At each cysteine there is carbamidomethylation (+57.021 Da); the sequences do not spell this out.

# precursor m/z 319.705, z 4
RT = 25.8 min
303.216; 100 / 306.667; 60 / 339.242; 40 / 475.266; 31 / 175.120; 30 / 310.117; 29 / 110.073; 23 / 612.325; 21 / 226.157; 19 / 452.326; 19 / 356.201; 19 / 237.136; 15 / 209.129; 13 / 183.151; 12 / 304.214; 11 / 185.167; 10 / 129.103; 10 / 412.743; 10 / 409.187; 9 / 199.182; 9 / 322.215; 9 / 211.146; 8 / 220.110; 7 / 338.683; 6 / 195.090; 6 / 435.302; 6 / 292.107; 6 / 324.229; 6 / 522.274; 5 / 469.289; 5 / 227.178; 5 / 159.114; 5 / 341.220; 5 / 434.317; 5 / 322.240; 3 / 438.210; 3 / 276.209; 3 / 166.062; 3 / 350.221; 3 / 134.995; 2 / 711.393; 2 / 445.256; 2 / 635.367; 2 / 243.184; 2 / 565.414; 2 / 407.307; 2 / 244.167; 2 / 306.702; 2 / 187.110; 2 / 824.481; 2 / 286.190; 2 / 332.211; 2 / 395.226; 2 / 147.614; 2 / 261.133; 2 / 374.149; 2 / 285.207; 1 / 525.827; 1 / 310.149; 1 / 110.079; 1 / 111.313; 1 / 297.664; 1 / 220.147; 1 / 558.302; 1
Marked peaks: 175.120 is y1 +R | 303.216 is y2 +K | 475.266 is y4 +GD | 612.325 is y5 +H | 306.667 is y5 2+ | 711.393 is y6 +V | 356.201 is y6 2+ | 824.481 is y7 +L | 412.743 is y7 2+ | 469.289 is y8 2+ +L | 525.827 is y9 2+ +I | 226.157 is b2 +KP | 339.242 is b3 +I | 452.326 is b4 +L | 565.414 is b5 +L | 285.207 is y2-H2O | 286.190 is y2-NH3 | 297.664 is y5-H2O 2+ | 209.129 is b2-NH3 | 322.215 is b3-NH3 | 434.317 is b4-H2O | 435.302 is b4-NH3 | 324.229 is b6-NH3 2+ | 183.151 is int PI-CO | 195.090 is int HG | 199.182 is int IL-CO | 211.146 is int PI | 227.178 is int IL | 237.136 is int VH | 310.117 is int HGD | 350.221 is int LVH | 409.187 is int VHGD | 438.210 is int HGDK | 110.073 is Imm-H
Peptide: KPILLVHGDKR - 99%
Mods: none
Molecular formula: C58H102N18O14
Matched intensity: 83%
Bond coverage: 8 of 10
Organism: Homo sapiens
Neutral mass: 1274.791 Da

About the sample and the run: Species: Homo sapiens. Peptides were produced with trypsin as the protease. Frag. method: HCD.